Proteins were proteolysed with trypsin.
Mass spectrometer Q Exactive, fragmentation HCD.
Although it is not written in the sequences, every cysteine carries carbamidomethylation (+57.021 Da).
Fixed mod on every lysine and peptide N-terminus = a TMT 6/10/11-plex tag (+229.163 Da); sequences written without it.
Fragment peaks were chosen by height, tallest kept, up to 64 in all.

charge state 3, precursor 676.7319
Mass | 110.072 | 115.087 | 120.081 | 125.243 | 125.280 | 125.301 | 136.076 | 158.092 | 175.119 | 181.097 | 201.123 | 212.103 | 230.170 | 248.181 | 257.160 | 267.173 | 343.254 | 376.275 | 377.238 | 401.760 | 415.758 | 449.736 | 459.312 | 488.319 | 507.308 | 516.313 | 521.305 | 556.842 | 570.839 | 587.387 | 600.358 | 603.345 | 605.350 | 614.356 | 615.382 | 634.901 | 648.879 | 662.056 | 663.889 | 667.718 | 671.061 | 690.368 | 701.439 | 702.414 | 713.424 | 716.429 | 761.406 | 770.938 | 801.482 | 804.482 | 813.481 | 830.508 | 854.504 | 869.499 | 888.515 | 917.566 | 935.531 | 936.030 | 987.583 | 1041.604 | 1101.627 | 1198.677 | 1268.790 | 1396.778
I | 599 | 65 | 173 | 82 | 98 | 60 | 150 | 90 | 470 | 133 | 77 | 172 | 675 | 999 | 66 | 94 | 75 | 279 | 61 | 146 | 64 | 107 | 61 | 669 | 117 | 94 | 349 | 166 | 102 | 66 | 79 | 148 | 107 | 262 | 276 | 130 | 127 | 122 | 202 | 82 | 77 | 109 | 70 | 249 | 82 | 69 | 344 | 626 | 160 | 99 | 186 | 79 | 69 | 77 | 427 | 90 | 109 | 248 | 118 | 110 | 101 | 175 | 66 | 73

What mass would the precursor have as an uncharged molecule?
By the relation M = (m/z − 1.00728) × 3, M is 2027.174 Da.

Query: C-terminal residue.
Arginine, written R.

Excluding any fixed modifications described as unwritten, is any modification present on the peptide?
No reportable modification.

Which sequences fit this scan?
FRVPTPNVSVVDLTVR (confidence 0.99)

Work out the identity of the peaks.
175.12: y1
488.32: y4
603.35: y5
702.41: y6
801.48: y7
888.52: y8
987.58: y9
1101.63: y10
1198.68: y11
1396.78: y13
377.24: b1
267.17: b2++
830.51: b5
415.76: b5++
1041.60: b7
521.31: b7++
570.84: b8++
614.36: b9++
663.89: b10++
713.42: b11++
770.94: b12++
158.09: y1-NH3
257.16: y2-NH3
516.31: b2-NH3
615.38: b3-NH3
813.48: b5-NH3
605.35: b9-H2O++
671.06: parent-NH3+++
201.12: internal TV
212.10: internal PN
120.08: imm F
230.17: tag ion

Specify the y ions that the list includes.
y1, y4, y5, y6, y7, y8, y9, y10, y11 and y13.

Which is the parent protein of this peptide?
glyceraldehyde-3-phosphate dehydrogenase (phosphorylating) (A0A8C5BDL1), residues 250 to 265; it is shared, with other genes numbering 9.

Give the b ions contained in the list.
b1, b2, b5, b7, b8, b9, b10, b11 and b12.

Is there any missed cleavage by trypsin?
1 missed, following R2.